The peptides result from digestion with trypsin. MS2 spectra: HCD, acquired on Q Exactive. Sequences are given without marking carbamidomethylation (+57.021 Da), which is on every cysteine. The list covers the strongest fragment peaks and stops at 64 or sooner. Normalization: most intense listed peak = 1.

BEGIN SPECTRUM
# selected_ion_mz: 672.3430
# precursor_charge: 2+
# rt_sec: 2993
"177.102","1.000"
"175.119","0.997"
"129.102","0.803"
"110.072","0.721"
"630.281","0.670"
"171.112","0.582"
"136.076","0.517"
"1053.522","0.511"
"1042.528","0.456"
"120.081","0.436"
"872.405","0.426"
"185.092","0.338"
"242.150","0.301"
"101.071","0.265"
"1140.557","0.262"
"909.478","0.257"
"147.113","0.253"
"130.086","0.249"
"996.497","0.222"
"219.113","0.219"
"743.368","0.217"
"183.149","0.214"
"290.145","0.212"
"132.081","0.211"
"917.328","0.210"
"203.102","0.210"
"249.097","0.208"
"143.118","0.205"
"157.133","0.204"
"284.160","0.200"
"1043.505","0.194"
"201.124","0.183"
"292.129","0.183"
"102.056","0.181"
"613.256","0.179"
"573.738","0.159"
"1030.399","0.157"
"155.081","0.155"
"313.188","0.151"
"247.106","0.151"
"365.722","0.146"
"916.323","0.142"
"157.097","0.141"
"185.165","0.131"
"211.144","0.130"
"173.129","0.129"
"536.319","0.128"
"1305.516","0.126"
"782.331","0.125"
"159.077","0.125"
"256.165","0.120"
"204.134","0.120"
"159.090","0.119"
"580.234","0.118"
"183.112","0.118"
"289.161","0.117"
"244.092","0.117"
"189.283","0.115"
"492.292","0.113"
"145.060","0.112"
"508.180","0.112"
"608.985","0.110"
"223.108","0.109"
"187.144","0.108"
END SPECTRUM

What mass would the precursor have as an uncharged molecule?
Computed: 1342.671 Da. Method: (m/z − 1.00728) × 2.

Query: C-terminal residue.
Arginine, symbol R.

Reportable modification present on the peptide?
Nope.

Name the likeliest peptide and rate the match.
1) TTVGIEIPNEDR, firm, 99%

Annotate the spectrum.
175.119 y1; 630.281 y5; 1042.528 y9; 872.405 y7; 185.092 b2-H2O; 743.368 y6; 290.145 y2; 203.102 b2; 284.160 b3-H2O; 102.056 E immonium; 613.256 y5-NH3

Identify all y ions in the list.
y1, y2, y5, y6, y7 and y9.

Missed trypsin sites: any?
No.

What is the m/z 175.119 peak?
m/z 175.119 is due to y1, that is, the last residue (R), charge 1+.

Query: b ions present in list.
b2.